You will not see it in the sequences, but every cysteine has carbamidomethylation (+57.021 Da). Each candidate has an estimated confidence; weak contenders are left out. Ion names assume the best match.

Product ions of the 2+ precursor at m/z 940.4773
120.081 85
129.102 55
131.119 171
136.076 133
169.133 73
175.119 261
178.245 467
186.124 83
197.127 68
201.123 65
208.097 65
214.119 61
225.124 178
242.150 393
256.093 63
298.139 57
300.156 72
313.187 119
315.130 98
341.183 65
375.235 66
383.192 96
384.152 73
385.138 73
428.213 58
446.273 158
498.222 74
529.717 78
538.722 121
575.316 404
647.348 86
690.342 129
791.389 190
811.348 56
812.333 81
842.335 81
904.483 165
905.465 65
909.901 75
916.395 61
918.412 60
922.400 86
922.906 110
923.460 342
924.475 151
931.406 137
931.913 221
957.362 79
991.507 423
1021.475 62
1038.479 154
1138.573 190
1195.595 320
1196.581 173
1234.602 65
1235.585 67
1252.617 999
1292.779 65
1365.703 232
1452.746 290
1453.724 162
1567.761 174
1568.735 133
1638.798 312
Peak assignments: 120.081 imm F, 175.119 y(1), 201.123 int SL, 225.124 b(2)-NH3, 242.150 b(2), 313.187 b(3), 315.130 int QAD, 375.235 y(3), 428.213 b(4), 446.273 y(4), 498.222 b(5)-NH3, 575.316 y(5), 690.342 y(6), 791.389 y(7), 991.507 y(9), 1138.573 y(10), 1195.595 y(11), 1234.602 y(12)-H2O, 1235.585 y(12)-NH3, 1252.617 y(12), 1365.703 y(13), 1452.746 y(14), 1567.761 y(15), 1638.798 y(16)
What it could be:
#1 IQADSLGGFSLTDEASLR, 99%
PTMs: none
Formula: C80H130N22O30
Error: +4.1 ppm
Intensity explained: 54%
Backbone bonds with an ion: 14 of 17

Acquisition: The origin of the sample is Moorella thermoacetica ATCC 39073. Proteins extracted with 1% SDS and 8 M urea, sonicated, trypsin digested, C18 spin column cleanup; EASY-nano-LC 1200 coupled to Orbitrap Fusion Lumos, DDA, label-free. Sample conditions: strain: ATCC 39073. The digestion used trypsin. Precursors were fragmented using HCD; instrument: Orbitrap Fusion Lumos.